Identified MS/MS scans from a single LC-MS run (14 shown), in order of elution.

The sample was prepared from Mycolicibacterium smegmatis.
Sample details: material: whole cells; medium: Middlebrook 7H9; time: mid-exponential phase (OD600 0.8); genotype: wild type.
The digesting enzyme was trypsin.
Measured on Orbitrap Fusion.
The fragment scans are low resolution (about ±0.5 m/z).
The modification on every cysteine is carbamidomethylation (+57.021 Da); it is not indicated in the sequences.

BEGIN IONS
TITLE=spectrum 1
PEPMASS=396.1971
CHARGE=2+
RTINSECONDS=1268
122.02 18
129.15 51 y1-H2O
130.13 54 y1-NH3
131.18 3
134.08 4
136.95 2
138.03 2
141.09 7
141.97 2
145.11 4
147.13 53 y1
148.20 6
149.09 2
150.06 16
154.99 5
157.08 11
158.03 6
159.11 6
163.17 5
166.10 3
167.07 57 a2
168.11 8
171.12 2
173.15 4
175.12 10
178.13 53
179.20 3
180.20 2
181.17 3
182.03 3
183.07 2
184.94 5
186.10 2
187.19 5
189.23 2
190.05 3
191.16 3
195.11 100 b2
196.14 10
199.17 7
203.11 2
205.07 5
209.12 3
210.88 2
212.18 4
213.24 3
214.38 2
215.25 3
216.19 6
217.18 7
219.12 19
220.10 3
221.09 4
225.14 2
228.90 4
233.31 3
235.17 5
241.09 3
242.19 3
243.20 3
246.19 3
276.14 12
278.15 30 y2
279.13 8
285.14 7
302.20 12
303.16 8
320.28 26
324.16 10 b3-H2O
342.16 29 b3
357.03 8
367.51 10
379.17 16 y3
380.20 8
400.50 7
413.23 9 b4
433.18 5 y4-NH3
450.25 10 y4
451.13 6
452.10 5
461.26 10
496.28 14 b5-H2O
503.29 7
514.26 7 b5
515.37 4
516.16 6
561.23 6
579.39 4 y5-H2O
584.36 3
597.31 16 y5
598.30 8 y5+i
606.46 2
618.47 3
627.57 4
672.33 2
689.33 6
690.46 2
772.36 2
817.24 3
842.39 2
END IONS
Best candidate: GHFATMK, high, 99%
Formula: C35H54N10O9S; Monoisotopic mass: 790.3796 Da; Protein's organism: Mycolicibacterium smegmatis; Observed mass: 790.380 Da

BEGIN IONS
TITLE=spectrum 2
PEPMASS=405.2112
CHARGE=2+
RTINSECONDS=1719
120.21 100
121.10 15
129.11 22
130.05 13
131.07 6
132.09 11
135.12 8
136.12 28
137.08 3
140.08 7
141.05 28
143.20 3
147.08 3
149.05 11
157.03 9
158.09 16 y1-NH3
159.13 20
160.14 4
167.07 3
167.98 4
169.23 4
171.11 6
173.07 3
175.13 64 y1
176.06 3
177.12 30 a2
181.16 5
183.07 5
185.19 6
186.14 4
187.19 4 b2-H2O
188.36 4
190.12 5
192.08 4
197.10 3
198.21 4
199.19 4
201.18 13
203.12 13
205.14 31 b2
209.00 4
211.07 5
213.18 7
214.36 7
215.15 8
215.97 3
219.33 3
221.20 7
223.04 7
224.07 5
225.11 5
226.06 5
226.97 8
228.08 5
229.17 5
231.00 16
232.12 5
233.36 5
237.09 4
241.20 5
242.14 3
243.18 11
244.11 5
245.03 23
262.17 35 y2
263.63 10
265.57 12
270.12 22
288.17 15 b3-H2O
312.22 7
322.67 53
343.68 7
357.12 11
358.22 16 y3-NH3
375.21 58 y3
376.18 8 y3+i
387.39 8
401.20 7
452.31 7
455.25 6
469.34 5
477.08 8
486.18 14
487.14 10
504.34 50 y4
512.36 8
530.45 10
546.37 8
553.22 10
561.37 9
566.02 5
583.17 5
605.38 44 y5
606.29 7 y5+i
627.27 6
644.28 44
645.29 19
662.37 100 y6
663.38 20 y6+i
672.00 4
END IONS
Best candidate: FGTELSR, high, 99%
Formula: C35H56N10O12; Monoisotopic mass: 808.4079 Da; Protein's organism: Mycolicibacterium smegmatis; Observed mass: 808.408 Da

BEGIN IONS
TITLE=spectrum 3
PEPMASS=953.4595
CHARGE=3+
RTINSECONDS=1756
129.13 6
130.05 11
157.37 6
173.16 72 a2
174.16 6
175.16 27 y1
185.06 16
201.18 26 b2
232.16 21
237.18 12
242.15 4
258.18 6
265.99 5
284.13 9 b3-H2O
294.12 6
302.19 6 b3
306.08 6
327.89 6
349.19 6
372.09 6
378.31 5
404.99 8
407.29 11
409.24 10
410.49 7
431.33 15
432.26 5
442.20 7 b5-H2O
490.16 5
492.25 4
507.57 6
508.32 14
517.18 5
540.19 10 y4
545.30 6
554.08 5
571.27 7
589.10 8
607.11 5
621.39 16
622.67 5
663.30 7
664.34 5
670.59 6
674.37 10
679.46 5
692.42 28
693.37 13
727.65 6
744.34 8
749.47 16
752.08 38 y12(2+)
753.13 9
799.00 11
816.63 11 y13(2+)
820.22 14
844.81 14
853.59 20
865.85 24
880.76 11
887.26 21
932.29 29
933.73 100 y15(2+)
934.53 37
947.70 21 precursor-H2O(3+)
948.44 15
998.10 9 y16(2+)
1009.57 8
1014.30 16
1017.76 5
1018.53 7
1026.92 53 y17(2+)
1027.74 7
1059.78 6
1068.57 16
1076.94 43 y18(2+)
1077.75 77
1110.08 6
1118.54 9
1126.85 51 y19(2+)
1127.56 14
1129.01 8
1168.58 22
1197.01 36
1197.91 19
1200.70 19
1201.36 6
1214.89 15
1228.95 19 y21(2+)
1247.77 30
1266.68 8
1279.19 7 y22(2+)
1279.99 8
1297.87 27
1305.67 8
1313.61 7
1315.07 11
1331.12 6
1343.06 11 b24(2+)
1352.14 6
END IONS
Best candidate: TVTTGM(+15.99)VTGEPHEPVRHTWGEVHER, high, 99%
Formula: C122H188N38O40S; Monoisotopic mass: 2857.3566 Da; Protein's organism: Mycolicibacterium smegmatis; Observed mass: 2857.357 Da

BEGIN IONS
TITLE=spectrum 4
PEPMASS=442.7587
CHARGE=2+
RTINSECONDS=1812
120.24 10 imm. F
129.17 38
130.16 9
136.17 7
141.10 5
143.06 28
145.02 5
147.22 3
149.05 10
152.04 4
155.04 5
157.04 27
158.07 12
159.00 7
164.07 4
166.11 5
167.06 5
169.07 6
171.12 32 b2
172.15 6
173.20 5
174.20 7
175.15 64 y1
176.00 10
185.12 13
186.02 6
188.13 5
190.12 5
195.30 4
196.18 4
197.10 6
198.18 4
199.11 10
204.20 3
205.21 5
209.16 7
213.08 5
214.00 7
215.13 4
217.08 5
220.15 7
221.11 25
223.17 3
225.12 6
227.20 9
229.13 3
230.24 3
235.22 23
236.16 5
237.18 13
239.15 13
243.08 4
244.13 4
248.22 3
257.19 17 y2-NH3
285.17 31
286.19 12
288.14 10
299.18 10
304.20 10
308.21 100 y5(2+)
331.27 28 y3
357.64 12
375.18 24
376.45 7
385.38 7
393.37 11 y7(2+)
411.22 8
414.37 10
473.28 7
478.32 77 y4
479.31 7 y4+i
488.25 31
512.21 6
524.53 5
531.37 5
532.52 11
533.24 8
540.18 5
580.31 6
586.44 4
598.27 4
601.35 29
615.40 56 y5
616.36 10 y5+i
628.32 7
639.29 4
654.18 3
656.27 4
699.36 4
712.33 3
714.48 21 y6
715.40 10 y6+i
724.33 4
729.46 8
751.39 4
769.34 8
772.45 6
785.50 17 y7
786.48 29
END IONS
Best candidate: VAVHFGVR, high, 99%
Formula: C41H65N13O9; Monoisotopic mass: 883.5028 Da; Observed mass: 883.503 Da

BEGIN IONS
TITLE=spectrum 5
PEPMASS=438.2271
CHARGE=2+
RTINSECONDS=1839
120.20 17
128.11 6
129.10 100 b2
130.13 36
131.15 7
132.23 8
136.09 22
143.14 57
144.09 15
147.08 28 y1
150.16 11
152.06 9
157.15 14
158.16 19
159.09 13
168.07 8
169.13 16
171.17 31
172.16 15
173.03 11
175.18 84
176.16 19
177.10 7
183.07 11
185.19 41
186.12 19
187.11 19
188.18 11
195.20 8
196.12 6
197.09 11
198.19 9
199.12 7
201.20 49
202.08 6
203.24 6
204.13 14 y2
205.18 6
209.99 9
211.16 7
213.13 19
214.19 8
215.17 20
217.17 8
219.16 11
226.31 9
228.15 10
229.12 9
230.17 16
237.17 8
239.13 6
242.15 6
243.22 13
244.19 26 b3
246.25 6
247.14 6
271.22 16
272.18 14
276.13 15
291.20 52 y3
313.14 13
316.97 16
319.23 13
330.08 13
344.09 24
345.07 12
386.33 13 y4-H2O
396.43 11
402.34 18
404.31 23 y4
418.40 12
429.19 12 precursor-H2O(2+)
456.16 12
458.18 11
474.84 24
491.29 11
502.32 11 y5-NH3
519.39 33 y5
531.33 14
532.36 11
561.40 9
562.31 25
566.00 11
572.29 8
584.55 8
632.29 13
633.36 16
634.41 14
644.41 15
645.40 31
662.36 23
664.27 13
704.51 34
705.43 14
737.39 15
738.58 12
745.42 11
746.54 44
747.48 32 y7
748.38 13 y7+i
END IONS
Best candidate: GADLDLSGK, high, 99%
Formula: C36H62N10O15; Monoisotopic mass: 874.4396 Da; Protein's organism: Mycolicibacterium smegmatis; Observed mass: 874.440 Da

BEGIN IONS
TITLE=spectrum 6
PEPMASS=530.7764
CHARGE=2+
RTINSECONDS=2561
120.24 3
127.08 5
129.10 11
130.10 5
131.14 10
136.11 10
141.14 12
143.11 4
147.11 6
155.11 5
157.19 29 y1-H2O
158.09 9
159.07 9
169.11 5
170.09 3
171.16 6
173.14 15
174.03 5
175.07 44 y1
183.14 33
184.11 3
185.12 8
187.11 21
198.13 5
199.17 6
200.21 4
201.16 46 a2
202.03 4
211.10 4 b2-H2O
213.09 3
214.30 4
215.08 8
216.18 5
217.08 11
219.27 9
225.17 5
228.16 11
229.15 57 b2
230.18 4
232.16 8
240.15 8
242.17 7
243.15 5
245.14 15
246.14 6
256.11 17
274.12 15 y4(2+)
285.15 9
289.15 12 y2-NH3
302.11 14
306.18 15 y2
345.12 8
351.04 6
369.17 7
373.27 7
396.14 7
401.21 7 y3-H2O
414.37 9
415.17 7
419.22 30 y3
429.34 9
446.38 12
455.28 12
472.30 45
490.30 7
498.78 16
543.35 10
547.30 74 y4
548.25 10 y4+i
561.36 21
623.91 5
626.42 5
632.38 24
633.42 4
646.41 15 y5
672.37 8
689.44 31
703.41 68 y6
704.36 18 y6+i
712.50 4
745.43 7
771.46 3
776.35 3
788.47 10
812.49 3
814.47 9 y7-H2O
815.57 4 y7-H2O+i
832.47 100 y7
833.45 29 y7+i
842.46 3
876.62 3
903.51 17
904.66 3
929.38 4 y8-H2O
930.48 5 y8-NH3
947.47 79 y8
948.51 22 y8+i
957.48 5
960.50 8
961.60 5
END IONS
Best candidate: LDEGVQIMR, high, 99%
Formula: C44H77N13O15S; Monoisotopic mass: 1059.5383 Da; Protein's organism: Mycolicibacterium smegmatis; Observed mass: 1059.538 Da

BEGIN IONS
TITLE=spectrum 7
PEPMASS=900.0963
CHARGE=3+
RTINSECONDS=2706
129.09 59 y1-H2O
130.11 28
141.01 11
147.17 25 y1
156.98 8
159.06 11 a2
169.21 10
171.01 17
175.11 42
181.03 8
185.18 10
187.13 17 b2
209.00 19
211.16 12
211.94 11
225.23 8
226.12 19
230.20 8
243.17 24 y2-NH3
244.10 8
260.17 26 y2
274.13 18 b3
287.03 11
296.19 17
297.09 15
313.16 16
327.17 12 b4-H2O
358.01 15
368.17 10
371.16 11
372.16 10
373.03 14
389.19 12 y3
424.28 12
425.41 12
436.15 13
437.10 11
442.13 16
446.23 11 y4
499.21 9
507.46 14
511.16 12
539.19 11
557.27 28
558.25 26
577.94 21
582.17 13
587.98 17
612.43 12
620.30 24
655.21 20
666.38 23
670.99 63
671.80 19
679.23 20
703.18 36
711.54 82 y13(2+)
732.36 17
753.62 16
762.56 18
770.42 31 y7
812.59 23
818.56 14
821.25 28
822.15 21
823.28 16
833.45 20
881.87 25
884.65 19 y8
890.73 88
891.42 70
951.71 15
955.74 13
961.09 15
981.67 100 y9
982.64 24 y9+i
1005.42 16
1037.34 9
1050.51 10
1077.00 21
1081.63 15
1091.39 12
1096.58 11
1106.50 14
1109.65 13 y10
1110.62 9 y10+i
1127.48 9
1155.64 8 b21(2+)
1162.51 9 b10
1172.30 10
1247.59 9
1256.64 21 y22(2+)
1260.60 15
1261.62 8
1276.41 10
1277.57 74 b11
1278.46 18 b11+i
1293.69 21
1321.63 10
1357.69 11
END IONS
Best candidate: GESAYDRYYGDPTNKPNPNLGEIK, high, 99%
Formula: C118H176N32O41; Monoisotopic mass: 2697.2671 Da; Protein's organism: Mycolicibacterium smegmatis; Observed mass: 2697.267 Da

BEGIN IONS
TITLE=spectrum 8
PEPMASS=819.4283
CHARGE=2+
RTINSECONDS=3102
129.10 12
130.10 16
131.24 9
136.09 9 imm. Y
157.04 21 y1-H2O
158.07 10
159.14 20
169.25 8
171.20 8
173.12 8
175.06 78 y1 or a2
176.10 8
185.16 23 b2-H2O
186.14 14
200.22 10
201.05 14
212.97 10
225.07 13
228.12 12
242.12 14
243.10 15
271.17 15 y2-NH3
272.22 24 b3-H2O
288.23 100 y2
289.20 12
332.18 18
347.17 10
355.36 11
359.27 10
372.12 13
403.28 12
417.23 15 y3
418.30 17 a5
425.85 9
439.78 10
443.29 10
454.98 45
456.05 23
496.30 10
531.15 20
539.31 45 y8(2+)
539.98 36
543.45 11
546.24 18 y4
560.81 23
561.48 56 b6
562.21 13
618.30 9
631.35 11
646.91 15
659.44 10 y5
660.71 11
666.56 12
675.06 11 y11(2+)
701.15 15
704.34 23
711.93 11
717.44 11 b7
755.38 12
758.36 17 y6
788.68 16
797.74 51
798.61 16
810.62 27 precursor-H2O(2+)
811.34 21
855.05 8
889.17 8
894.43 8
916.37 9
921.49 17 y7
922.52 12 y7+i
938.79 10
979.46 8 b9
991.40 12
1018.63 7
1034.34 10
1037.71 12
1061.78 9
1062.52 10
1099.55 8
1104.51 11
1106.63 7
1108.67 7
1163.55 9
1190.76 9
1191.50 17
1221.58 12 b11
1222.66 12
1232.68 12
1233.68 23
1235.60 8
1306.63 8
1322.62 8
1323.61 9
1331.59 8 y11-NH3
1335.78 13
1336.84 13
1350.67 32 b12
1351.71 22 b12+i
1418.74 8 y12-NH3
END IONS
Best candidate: TTSVGDRYVLEELR, high, 99%
Formula: C70H116N20O25; Monoisotopic mass: 1636.8420 Da; Protein's organism: Mycolicibacterium smegmatis; Observed mass: 1636.842 Da

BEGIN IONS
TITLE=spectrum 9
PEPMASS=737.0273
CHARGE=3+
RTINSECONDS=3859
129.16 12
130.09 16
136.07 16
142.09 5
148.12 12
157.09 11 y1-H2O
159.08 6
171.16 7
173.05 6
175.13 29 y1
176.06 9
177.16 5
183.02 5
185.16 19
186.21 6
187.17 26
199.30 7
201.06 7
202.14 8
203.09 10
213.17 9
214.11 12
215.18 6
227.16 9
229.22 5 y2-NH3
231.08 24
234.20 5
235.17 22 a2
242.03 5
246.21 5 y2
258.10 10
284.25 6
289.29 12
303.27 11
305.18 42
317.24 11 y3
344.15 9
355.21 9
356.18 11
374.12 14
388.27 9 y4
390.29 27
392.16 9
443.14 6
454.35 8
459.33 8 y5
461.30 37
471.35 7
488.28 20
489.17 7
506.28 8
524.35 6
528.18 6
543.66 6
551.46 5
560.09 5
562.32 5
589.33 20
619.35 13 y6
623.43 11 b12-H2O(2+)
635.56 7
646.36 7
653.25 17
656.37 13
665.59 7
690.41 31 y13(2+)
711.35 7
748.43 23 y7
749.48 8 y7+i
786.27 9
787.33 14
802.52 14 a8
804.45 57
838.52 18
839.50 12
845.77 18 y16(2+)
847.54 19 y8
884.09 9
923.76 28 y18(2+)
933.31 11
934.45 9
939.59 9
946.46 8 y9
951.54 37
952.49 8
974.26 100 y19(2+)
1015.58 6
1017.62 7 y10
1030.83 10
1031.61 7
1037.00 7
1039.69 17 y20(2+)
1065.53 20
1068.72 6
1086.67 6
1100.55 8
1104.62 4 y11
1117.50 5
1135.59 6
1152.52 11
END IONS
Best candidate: MMTGVGRPQFSAVVECAAAAR, high, 99%
Formula: C92H153N29O28S3; Monoisotopic mass: 2208.0602 Da; Protein's organism: Mycolicibacterium smegmatis; Observed mass: 2208.060 Da

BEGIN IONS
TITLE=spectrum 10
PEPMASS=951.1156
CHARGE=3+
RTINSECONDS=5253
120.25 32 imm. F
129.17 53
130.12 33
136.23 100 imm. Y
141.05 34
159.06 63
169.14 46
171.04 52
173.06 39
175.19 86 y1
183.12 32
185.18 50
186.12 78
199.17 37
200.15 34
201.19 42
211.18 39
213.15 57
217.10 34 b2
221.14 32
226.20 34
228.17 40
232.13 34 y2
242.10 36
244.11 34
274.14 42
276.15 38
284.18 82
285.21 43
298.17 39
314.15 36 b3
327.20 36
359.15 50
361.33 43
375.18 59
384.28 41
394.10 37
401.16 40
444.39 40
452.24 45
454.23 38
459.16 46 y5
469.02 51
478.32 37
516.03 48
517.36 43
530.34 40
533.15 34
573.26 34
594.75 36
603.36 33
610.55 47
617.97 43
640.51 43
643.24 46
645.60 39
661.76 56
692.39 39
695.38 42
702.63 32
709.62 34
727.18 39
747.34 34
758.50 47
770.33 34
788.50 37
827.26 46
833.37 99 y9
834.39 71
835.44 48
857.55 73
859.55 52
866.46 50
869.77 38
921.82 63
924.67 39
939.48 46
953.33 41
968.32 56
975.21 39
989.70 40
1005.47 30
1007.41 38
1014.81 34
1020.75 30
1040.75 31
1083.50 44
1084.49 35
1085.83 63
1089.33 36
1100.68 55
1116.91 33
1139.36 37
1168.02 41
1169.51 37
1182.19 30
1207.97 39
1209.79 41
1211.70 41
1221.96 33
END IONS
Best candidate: SEPAPTYLYGYGGFQSAQTPGYGGGIGR, fairly high, 90%
Formula: C129H183N33O41; Monoisotopic mass: 2850.3249 Da; Protein's organism: Mycolicibacterium smegmatis; Observed mass: 2850.325 Da

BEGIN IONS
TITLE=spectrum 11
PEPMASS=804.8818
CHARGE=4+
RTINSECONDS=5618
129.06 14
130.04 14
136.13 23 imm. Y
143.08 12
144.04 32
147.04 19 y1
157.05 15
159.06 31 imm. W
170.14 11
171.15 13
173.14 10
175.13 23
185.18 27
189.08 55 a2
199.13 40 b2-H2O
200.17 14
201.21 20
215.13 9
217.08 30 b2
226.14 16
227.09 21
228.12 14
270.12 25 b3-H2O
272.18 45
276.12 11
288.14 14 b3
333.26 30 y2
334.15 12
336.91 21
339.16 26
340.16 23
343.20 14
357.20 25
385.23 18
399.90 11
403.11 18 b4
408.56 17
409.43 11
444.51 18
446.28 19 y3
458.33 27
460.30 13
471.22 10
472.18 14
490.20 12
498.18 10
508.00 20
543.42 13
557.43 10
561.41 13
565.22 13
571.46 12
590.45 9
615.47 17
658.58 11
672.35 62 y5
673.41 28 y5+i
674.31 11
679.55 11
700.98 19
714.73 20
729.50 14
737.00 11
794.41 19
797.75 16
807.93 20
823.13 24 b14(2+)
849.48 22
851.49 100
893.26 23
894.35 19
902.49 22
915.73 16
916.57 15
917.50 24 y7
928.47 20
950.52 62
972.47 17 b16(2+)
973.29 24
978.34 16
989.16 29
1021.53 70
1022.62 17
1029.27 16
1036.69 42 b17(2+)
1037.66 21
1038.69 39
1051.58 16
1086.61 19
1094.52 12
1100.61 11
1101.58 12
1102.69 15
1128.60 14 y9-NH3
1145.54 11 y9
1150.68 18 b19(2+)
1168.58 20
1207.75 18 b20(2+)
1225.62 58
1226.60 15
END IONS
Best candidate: DTADISDRENVQYHWIQVENMPEIWK, high, 99%
Formula: C142H210N38O46S; Monoisotopic mass: 3215.4982 Da; Protein's organism: Mycolicibacterium smegmatis; Observed mass: 3215.498 Da

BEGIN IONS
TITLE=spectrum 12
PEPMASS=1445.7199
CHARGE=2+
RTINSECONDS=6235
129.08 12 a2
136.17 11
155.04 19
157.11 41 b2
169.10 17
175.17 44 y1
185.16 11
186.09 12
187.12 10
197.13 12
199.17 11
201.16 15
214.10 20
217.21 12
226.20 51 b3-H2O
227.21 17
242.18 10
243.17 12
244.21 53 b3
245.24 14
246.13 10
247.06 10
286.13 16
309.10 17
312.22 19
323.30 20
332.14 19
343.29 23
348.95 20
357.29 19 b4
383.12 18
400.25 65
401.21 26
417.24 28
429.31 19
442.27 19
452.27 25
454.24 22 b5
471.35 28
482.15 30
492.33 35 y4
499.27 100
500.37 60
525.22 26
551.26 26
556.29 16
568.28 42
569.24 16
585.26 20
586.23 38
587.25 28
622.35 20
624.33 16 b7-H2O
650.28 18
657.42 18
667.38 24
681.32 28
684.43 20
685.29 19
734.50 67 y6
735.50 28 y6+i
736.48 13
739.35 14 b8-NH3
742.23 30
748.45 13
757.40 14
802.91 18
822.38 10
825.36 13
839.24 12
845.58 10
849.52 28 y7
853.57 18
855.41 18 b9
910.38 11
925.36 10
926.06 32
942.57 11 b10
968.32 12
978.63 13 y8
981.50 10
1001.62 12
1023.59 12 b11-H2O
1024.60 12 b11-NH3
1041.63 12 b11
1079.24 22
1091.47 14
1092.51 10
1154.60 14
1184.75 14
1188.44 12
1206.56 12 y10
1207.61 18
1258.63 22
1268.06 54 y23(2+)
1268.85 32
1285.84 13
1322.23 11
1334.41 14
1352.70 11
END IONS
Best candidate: GVSLPGMNVSVPAMSEKDIEDLEFAVR, high, 99%
Formula: C125H204N32O42S2; Monoisotopic mass: 2889.4252 Da; Protein's organism: Mycolicibacterium smegmatis; Observed mass: 2889.425 Da

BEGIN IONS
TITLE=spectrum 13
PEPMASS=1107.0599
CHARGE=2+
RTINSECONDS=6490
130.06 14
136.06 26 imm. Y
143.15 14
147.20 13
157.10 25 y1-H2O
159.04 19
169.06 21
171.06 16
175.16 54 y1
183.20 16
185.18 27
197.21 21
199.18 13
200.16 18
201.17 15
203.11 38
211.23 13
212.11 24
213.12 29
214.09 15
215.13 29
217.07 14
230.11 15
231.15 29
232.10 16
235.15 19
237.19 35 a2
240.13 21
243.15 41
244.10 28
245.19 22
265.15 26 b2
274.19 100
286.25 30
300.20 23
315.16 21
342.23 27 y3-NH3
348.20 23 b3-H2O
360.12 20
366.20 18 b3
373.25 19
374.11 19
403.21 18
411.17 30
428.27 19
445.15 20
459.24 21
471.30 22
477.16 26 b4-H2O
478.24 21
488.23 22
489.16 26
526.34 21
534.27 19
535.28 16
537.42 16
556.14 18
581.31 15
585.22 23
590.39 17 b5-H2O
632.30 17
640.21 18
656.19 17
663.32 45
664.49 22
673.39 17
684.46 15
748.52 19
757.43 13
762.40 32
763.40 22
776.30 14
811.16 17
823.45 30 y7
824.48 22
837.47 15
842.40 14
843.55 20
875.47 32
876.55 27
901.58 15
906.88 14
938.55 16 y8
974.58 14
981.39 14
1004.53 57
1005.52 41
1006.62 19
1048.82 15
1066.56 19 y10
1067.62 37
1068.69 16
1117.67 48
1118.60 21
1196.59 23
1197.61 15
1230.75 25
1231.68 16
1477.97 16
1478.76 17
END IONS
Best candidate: TYTELEPALEGADFVFAAIR, fairly high, 90%
Formula: C102H153N23O32; Monoisotopic mass: 2212.1052 Da; Protein's organism: Mycolicibacterium smegmatis; Observed mass: 2212.105 Da

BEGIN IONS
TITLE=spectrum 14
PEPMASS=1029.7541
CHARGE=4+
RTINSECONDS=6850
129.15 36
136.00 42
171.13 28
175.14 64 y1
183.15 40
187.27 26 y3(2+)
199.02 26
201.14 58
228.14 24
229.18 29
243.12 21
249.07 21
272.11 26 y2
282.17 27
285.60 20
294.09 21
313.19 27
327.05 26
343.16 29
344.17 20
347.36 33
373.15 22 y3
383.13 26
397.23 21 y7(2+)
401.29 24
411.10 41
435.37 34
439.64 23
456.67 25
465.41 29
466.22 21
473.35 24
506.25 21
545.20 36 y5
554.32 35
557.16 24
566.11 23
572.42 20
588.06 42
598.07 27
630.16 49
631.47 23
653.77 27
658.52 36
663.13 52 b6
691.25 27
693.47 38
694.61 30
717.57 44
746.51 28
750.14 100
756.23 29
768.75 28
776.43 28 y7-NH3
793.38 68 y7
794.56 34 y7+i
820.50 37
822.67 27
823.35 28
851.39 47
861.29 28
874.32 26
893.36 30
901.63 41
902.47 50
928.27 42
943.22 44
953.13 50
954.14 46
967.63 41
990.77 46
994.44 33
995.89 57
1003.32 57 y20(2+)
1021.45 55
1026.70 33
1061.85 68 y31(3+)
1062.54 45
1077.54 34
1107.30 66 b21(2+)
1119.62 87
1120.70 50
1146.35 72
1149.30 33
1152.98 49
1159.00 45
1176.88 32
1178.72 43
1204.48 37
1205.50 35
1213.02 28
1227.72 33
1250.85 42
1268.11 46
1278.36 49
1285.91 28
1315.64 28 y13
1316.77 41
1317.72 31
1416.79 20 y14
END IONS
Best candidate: ATFDVEVTAPTHWEVVSNGATTSAEVTGGATVHTFATTPR, high, 99%
Formula: C180H275N49O62; Monoisotopic mass: 4114.9872 Da; Protein's organism: Mycolicibacterium smegmatis; Observed mass: 4114.987 Da